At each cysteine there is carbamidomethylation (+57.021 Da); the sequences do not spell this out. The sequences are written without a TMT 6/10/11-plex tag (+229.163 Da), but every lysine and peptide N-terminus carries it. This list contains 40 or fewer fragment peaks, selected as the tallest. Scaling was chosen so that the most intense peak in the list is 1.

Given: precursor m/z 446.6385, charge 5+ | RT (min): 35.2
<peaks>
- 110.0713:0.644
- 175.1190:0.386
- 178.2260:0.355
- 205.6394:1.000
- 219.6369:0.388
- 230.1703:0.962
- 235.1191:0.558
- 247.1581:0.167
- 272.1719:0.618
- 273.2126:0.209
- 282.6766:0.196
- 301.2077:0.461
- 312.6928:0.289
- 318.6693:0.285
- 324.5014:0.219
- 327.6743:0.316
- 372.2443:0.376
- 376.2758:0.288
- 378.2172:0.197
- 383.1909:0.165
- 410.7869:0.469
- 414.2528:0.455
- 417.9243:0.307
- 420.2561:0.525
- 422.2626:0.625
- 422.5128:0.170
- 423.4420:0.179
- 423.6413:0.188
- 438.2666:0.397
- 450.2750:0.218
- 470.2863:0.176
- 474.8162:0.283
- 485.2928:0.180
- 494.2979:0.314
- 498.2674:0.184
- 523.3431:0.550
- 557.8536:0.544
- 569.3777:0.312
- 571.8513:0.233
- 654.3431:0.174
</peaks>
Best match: AHTDEPHS(ph)PQSKK
How sure: fairly high, 95%
Could also be: none
Elemental formula: C85[13C]12H157N23[15N]3O31P
Precursor mass error: +0.1 ppm
Bond coverage: 7 of 12
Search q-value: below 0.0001
Protein: Zinc phosphodiesterase ELAC protein 2 (Elac2, Q80Y81)
Position in protein: 808-820
Organism: Mus musculus
Precursor neutral mass: 2228.156 Da
Order not fixed by the main ion series: T3-D4, E5-S8, S11-K12
Identified fragments:
230.1703 → cleaved tag
110.0713 → immonium H
523.3431 → y5++
557.8536 → y6-H3PO4++
420.2561 → b2-H2O
410.7869 → y3++
301.2077 → b1
438.2666 → b2
219.6369 → b2++
327.6743 → b4++
376.2758 → y1
318.6693 → b4-H2O++
474.8162 → y4++
273.2126 → a1
654.3431 → b4
383.1909 → b5-H2O++

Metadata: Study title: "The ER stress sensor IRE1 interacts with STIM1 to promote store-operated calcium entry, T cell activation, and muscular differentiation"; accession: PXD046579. Sample source (organism): Mus musculus. Conditions of this sample: strain: mouse embryonic fibroblasts; material: cells; medium: 25 mM glucose medium; extract: Fe-NTA phosphopeptide enrichment; mixed genotypes: IRE1 knockout and IRE1 knockout with IRE1-HA re-expression. The enzyme used for digestion was trypsin. Tandem mass spectra were obtained on Orbitrap Fusion Lumos by means of HCD fragmentation.